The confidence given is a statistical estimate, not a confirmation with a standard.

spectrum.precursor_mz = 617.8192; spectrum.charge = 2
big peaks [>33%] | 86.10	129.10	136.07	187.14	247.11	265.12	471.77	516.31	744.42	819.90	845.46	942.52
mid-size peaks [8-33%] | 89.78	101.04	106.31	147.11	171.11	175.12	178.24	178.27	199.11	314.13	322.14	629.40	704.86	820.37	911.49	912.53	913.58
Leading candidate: EYPTDILIDR
How sure: near certain
Mods: none
Molecular formula: C55H87N13O19
Theoretical neutral mass: 1233.6241 Da
Error: -0.2 ppm
Matched intensity: 59%
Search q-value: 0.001
Observed mass: 1233.624 Da
Stretches of unproven order: E1-Y2, L7-D9
Assigned peaks: 175.12 -> y1 | 516.31 -> y4 | 629.40 -> y5 | 744.42 -> y6 | 845.46 -> y7 | 942.52 -> y8 | 471.77 -> y8++ | 265.12 -> a2 | 171.11 -> internal PT-CO | 199.11 -> internal PT | 314.13 -> internal PTD | 86.10 -> L/I immonium | 136.07 -> Y immonium

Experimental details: The proteins underwent trypsin digestion. Spectra were acquired by HCD fragmentation.